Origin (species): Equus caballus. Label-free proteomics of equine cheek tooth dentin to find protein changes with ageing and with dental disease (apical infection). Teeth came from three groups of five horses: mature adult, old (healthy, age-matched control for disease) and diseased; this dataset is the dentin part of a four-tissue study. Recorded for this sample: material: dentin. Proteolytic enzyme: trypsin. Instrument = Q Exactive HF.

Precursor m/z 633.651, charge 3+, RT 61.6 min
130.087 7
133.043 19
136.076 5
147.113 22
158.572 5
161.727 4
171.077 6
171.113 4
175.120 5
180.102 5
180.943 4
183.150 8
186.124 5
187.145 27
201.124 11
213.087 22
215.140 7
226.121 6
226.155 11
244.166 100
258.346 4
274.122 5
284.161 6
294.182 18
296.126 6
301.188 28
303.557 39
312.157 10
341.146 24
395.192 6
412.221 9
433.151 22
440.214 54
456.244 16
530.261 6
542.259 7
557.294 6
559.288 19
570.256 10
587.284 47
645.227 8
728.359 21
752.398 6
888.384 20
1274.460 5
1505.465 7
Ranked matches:
- (+57.02)-APDVFPLTIC(+57.02)GNTPDPK (favoured)
Fragment ions: 147.113 -> y1; 244.166 -> y2; 180.102 -> y3^2+; 456.244 -> y4; 557.294 -> y5; 728.359 -> y7; 888.384 -> y8; 226.121 -> b2; 341.146 -> b3; 440.214 -> b4; 587.284 -> b5; 130.087 -> y1-NH3; 226.155 -> y2-H2O; 412.221 -> a4; 559.288 -> a5; 187.145 -> int LT-CO; 213.087 -> int PD; 215.140 -> int LT; 274.122 -> int IC(+57.02); 312.157 -> int PDV; 433.151 -> int C(+57.02)GNT; 133.043 -> C(cam) immonium